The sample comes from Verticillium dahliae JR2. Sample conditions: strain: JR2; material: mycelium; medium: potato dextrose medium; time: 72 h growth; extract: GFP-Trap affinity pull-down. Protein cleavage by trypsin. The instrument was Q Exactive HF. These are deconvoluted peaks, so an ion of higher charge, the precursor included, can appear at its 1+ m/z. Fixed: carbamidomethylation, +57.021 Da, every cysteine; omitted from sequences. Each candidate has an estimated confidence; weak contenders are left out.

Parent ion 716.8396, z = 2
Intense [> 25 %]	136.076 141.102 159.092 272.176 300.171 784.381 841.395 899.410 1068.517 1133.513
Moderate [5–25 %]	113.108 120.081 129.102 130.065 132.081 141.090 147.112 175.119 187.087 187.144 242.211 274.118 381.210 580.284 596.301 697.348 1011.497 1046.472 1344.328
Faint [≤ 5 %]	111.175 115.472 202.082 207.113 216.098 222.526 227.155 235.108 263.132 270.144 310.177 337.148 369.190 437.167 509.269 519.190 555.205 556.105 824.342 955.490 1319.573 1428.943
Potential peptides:
  IWSFDSTSQAYK 99%
Modifications: none; Theoretical neutral mass: 1431.6670 Da; Mass error: -1.7 ppm; Bonds covered: 11 of 11; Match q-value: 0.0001; From protein: Protein transport protein SEC13 (BJF96_g3042, A0A2J8EPU7)
Labelled peaks:
120.081  imm. F
129.102  y1-H2O+
136.076  imm. Y
147.112  y1+
159.092  imm. W
207.113  int. SF-CO
216.098  int. SQ
235.108  int. SF
272.176  a2+
274.118  int. WS
300.171  b2+
310.177  y2+
369.190  b3-H2O+
381.210  y3+
437.167  int. SFDS
509.269  y4+
596.301  y5+
697.348  y6+
784.381  y7+
899.410  y8+
1046.472  y9+
1133.513  y10+
1319.573  y11+